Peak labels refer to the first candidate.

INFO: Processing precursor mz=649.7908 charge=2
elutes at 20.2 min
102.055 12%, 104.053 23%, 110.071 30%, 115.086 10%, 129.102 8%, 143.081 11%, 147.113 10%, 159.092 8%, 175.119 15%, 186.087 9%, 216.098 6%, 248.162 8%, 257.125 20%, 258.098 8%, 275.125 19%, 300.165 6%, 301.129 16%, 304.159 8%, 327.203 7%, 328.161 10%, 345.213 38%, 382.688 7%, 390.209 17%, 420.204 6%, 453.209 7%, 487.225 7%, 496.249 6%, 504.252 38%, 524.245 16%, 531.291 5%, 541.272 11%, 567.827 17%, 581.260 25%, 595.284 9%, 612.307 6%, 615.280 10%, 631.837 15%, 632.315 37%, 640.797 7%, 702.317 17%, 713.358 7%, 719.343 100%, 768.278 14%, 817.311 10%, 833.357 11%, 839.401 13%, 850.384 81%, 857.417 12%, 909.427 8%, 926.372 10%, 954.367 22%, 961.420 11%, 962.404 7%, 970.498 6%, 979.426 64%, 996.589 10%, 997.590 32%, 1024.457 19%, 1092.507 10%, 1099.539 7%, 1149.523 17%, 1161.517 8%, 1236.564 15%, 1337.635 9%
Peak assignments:
y1+: 147.113
y2+: 248.162
y3+: 345.213
y4+: 531.291
y8+: 909.427
y9+: 1024.457
y10+: 1161.517
y10++: 581.260
b2+: 275.125
b8+: 954.367
y1-H2O+: 129.102
y3-H2O+: 327.203
a8+: 926.372
immonium H: 110.071
immonium W: 159.092
What it could be:
1. HHDGFCAWPTK [0.99]
Calculated mass: 1297.5662 Da | Precursor mass error: +0.6 ppm | Source protein: alpha-L-fucosidase (Amuc_0392, B2UNB9) | Protein positions: 116-126 | Precursor neutral mass: 1297.567 Da | Stretches of unproven order: G4-A7
Probably co-isolated: AANAGGVATSGLEMSQNSQR (3+, m/z 650.31): b2+ 143.081, y1+ 175.119, b3+ 257.125, b4+ 328.161, y3+ 390.209, y4+ 504.252, b7+ 541.272, b8+ 612.307, y5+ 632.315, b9+ 713.358, y6+ 719.343, y7+ 850.384, b12+ 970.498, y8+ 979.426, y9+ 1092.507, b13+ 1099.539, y10+ 1149.523, y11+ 1236.564

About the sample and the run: Sampled organism(s): Akkermansia muciniphila ATCC BAA-835. Conditions of this sample: strain: MucT (ATCC BAA-835); material: cells; medium: basal medium; treatment: vehicle control; time: 21 h. The proteins underwent trypsin digestion. Which instrument and fragmentation? Orbitrap Exploris 480 and HCD.